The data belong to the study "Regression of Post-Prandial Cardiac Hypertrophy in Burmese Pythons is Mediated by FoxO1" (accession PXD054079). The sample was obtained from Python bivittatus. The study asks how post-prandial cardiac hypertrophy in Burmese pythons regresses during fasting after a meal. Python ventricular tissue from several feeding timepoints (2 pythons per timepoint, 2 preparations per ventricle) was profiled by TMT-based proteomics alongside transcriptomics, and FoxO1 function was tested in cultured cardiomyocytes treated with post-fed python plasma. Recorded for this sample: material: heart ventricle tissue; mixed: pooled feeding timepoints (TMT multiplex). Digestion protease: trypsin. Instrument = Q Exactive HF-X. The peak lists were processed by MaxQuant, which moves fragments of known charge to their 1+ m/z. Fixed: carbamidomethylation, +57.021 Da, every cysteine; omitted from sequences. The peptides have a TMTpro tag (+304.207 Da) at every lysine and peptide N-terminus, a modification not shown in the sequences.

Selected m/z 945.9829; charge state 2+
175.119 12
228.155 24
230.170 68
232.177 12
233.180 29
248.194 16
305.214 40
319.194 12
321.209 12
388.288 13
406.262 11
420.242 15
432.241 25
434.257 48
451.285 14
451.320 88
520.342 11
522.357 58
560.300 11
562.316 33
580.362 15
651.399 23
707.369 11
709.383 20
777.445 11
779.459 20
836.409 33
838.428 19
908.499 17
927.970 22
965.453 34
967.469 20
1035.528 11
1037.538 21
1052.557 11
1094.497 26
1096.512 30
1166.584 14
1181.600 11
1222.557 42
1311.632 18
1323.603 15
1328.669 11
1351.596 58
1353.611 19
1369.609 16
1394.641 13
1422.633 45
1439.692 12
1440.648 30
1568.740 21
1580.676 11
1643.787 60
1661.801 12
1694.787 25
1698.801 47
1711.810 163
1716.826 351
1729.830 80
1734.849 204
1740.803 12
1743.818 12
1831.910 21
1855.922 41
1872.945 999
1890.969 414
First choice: EQYEEEQEAK
Estimated probability: 0.99
Mods: only the fixed ones; Chemical formula: C69[13C]14H129N15[15N]4O30; Theoretical neutral mass: 1889.9504 Da; Explained intensity: 30%; Cleavages seen: 9 of 9; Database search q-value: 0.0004; Observed mass: 1889.951 Da; Order taken from the database: none
Identified fragments:
* 451.320 = y1
* 522.357 = y2
* 651.399 = y3
* 779.459 = y4
* 908.499 = y5
* 1037.538 = y6
* 1166.584 = y7
* 434.257 = b1
* 562.316 = b2
* 1369.609 = b8
* 1440.648 = b9
* 1311.632 = y8-H2O
* 1439.692 = y9-H2O
* 707.369 = b3-H2O
* 836.409 = b4-H2O
* 965.453 = b5-H2O
* 1094.497 = b6-H2O
* 1222.557 = b7-H2O
* 1351.596 = b8-H2O
* 1422.633 = b9-H2O
* 406.262 = a1
* 1890.969 = precursor
* 305.214 = whole tag